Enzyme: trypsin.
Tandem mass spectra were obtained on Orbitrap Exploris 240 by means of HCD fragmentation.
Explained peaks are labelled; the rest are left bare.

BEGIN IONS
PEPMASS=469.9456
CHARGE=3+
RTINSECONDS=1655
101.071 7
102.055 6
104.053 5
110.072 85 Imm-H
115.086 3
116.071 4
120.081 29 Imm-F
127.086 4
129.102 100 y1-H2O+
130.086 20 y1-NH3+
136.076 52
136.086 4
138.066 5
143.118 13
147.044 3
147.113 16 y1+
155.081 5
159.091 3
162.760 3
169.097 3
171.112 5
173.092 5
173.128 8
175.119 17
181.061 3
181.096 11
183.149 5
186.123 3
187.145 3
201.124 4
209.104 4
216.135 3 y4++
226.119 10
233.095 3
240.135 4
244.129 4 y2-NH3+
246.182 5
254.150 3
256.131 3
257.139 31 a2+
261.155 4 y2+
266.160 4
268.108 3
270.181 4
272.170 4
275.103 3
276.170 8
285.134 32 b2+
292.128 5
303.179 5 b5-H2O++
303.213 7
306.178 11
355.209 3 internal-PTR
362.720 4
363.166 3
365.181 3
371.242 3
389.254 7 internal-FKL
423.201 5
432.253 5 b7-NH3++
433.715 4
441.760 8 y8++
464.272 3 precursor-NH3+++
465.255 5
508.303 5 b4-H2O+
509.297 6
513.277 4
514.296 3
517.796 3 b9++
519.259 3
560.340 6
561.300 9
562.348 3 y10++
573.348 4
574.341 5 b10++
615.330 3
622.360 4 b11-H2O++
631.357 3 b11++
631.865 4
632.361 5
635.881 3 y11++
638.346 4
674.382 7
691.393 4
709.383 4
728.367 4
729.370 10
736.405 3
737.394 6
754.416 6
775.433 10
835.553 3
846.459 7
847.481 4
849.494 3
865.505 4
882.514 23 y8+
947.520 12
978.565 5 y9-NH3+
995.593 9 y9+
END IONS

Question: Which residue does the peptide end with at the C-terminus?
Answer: Lysine [K].

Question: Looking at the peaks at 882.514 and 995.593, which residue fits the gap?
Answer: Observed difference: 113.079. Matching residue: leucine or isoleucine (L/I). Residue mass: 113.084.

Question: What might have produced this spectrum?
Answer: HFKLPTRPGLNK, probability 99%

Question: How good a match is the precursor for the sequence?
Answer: m/z (calc) = 469.9455; error = +0.2 ppm.

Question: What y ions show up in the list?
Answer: y1, y2, y4, y8, y9, y10 and y11.

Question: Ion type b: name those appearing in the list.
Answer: b2, b9, b10 and b11.